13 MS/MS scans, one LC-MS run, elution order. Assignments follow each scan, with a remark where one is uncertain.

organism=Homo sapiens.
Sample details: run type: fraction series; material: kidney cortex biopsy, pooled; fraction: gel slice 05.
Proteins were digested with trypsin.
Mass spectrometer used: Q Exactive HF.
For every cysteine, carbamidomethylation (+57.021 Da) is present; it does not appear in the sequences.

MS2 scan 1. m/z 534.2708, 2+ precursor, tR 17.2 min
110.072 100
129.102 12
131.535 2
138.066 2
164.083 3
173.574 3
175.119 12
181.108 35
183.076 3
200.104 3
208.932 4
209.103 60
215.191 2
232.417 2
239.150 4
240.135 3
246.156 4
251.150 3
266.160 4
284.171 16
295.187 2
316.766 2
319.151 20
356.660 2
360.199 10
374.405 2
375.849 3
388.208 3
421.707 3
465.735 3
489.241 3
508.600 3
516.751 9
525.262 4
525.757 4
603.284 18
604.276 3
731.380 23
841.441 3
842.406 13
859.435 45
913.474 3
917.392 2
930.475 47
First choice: HAQKNENAR
Conf.: very high
Modified residues: none
Elemental formula: C42H70N18O15
Calculated monoisotopic mass: 1066.5268 Da
Intensity explained: 79%
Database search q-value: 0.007
Order not fixed by the main ion series: none
Peaks accounted for:
* 110.07 = Imm-H
* 209.10 = b2
* 930.48 = y8
* 859.44 = y7
* 181.11 = a2
* 731.38 = y6
* 319.15 = b3-H2O
* 603.28 = y5
* 842.41 = y7-NH3
* 175.12 = y1
* 360.20 = y3
* 525.76 = p-NH3++
* 525.26 = p-H2O++
* 246.16 = y2
* 489.24 = y4
* 421.71 = y7-NH3++
* 200.10 = AQ internal

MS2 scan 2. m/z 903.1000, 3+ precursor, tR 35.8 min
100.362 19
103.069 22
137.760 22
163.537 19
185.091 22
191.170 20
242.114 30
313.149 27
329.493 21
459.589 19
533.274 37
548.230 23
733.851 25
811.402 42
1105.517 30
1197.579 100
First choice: SPGAPSAGEAEARPSPSTTPLPDSSPSR via the M+1 peak
Conf.: very low
Competing matches: SPQEVKP(ox)GEKHYNMAKSYPNEEK via the M+1 peak [very low]; SPQEVKPGEKHYNM(ox)AKSYPNEEK via the M+1 peak [very low]
Peaks accounted for (best match):
* 1197.58 = y24++
* 533.27 = y5
* 242.11 = b3
* 1105.52 = y22++
* 313.15 = b4
* 185.09 = b2

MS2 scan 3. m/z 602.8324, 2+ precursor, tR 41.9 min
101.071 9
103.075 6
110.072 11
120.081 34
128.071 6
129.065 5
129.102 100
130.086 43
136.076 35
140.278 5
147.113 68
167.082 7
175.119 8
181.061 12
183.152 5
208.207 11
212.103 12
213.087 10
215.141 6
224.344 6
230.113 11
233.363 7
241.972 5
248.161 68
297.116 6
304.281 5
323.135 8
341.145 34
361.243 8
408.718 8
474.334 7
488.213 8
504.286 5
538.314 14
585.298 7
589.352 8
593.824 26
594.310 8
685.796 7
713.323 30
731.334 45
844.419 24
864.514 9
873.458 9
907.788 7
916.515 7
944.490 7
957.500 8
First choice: (+26)-EGQFKDIITK
Conf.: moderate
Peaks accounted for:
* 129.10 = y1-H2O
* 147.11 = y1
* 248.16 = y2
* 731.33 = b6
* 130.09 = y1-NH3
* 341.15 = b3
* 120.08 = Imm-F
* 713.32 = b6-H2O
* 593.82 = p-H2O++
* 844.42 = b7
* 213.09 = b2
* 101.07 = Imm-Q
* 864.51 = y7
* 361.24 = y3
* 488.21 = b4
* 323.14 = b3-H2O
* 957.50 = b8
* 589.35 = y5
* 474.33 = y4
* 128.07 = a1

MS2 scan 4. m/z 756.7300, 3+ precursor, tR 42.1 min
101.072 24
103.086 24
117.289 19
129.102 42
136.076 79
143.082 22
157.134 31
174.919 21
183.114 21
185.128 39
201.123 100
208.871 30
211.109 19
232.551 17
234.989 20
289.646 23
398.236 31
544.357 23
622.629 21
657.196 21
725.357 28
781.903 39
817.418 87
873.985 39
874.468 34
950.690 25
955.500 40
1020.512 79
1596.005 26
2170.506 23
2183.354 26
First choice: EVEYIALSRDTTETDLKQR via the M+1 peak
Conf.: high
Modified residues: none
Elemental formula: C96H159N27O36
Calculated monoisotopic mass: 2266.1441 Da
Intensity explained: 51%
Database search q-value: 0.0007
Order not fixed by the main ion series: E1-E3, S8-D15, L16-R19
Peaks accounted for:
* 201.12 = a2
* 817.42 = y14++
* 136.08 = Imm-Y
* 955.50 = y16++
* 873.99 = y15++
* 781.90 = y13++
* 185.13 = IA internal
* 157.13 = IA-CO internal
* 725.36 = y12++
* 101.07 = Imm-Q
* 544.36 = y4
* 211.11 = b2-H2O

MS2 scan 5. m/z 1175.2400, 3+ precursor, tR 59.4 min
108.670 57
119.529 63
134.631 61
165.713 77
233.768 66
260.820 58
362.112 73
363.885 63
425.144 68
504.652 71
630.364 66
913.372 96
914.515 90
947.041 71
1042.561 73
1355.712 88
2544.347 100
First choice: NSCISEEERDAYEELLTQAEIQGNINKVNR via the M+1 peak
Conf.: low
Peaks accounted for:
* 913.37 = b15++
* 914.52 = y8
* 1355.71 = y12
* 362.11 = b3
* 1042.56 = y9
* 630.36 = y5

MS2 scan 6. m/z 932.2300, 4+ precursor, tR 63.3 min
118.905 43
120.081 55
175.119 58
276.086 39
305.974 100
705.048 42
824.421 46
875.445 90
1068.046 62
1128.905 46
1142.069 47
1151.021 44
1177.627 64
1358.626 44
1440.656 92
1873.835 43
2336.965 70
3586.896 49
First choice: IPAGAVSVFLGDTDVFGAASVPSMKEPQKPEQPTPR via the M+2 peak
Conf.: low
Peaks accounted for:
* 875.45 = y15++
* 1177.63 = y10
* 1068.05 = y20++
* 175.12 = y1
* 120.08 = Imm-F
* 824.42 = y7

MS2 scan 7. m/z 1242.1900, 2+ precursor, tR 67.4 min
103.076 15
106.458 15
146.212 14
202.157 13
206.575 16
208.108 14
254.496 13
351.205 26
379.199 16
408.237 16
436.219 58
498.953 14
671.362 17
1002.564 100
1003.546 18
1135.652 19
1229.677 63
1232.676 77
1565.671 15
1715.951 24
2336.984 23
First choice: QPAVGINSPLYLGGIPTSTGLSALR via the M+1 peak
Conf.: low
Peaks accounted for:
* 1002.56 = y10
* 1232.68 = p-H2O++
* 1229.68 = y13
* 436.22 = b5-NH3
* 1715.95 = y17
* 379.20 = b4-NH3
* 208.11 = b2-H2O

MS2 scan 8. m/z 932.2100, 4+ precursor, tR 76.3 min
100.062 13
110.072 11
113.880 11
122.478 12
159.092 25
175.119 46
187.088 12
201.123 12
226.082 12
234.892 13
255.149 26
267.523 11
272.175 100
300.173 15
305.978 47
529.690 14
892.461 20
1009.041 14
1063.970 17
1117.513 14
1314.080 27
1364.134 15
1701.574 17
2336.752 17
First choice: WISLNTVALVTDNAVYHWSMEGESQPVKMFDR via the M+2 peak
Conf.: low
Competing matches: WISLN(deam)TVALVTDNAVYHWSMEGESQPVKMFDR via the M+1 peak [very low]
Deamidation and a 13C precursor both add about 1 Da.
Peaks accounted for (best match):
* 272.18 = a2
* 175.12 = y1
* 1314.08 = y22++
* 159.09 = Imm-W
* 892.46 = y7
* 1063.97 = y17++
* 300.17 = b2
* 201.12 = IS internal
* 110.07 = Imm-H

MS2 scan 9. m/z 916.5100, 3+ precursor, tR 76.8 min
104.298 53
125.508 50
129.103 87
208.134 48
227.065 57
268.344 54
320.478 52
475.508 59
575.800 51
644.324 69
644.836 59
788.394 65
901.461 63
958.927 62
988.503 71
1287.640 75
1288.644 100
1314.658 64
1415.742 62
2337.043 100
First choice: RPFGCAVLSIADLLTGETKDDLILK via the M+2 peak
Conf.: low
Peaks accounted for:
* 1288.64 = b12 13C
* 1287.64 = b12
* 988.50 = b9
* 644.32 = b12++
* 788.39 = b7
* 901.46 = b8

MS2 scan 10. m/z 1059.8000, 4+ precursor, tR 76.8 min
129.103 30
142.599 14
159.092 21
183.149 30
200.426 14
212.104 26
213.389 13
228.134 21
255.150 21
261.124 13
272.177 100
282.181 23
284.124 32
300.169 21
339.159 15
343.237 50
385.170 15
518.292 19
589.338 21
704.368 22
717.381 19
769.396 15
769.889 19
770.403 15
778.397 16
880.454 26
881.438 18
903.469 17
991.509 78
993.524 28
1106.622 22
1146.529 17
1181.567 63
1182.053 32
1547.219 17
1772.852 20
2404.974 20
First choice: IPADTFAALKNPNAMLVNLEEPLASTYQDILYQAKQDK via the M+2 peak
Conf.: moderate
Competing matches: IPADTFAALKNPNAMLVN(deam)LEEPLASTYQDILYQAKQDK via the M+1 peak [very low]
Deamidation and a 13C precursor both add about 1 Da.
Peaks accounted for (best match):
* 991.51 = y17++
* 284.12 = PAD internal
* 183.15 = a2
* 129.10 = y1-H2O
* 993.52 = y8
* 880.45 = y7
* 282.18 = b3
* 1106.62 = y9
* 704.37 = y18+++
* 589.34 = y5
* 769.89 = b15-NH3++
* 717.38 = y6
* 518.29 = y4
* 778.40 = b15++
* 770.40 = b8-H2O 13C
* 769.40 = b8-H2O
* 385.17 = PADT internal

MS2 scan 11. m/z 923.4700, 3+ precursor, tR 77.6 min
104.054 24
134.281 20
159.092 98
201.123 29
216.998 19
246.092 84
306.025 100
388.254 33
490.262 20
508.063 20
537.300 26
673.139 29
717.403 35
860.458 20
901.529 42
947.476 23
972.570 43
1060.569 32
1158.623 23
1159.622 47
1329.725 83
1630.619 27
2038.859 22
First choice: MNLDLLQEHSDEAIWAALETVQLK via the M+1 peak
Conf.: low
Peaks accounted for:
* 159.09 = Imm-W
* 246.09 = b2
* 972.57 = y9
* 901.53 = y8
* 717.40 = y6
* 388.25 = y3
* 104.05 = Imm-M

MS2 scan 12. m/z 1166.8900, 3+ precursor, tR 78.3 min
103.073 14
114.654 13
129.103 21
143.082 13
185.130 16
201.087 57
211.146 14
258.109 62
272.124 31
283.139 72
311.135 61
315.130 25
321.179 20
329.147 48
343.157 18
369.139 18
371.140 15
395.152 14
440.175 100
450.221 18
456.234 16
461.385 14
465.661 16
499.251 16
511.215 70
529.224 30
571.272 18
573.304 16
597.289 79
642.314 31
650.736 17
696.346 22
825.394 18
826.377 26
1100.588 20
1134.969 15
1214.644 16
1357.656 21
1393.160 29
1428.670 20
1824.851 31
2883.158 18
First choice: EGAAEALAAGADIAEFSVGGM(ox)DFSLFKEVFESSK via the M+2 peak
Conf.: high
Modified residues: oxidation on M21
Elemental formula: C155H234N36O54S
Calculated monoisotopic mass: 3495.6392 Da
Intensity explained: 60%
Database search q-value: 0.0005
Order not fixed by the main ion series: E1-A3, E5-A6, A8-K27, S32-K34
Peaks accounted for:
* 440.18 = b5-H2O
* 597.29 = y5
* 511.22 = b6-H2O
* 258.11 = b3
* 311.14 = b4-H2O
* 201.09 = AE internal
* 329.15 = b4
* 642.31 = b7
* 272.12 = AAE internal
* 529.22 = b6
* 315.13 = AGAD internal
* 696.35 = y6
* 129.10 = y1-H2O
* 321.18 = y3
* 450.22 = y4
* 825.39 = y7
* 185.13 = AL internal
* 143.08 = AA internal

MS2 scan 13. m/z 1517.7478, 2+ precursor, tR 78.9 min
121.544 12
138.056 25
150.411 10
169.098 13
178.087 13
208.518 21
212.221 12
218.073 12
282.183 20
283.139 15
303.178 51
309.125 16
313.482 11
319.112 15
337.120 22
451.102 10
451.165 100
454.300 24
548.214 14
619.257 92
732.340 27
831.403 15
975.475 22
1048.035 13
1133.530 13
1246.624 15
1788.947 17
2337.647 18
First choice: (+26)-YM(ox)NPAIVAPDAFDIIDLSAGGQLTTDQR
Conf.: low
Peaks accounted for:
* 451.17 = b3
* 619.26 = b5
* 303.18 = y2
* 732.34 = b6
* 975.48 = y9
* 337.12 = b2
* 309.13 = a2
* 1246.62 = y12
* 319.11 = b2-H2O
* 831.40 = b7
* 283.14 = NPA internal
* 548.21 = b4
* 169.10 = PA internal
* 1133.53 = y11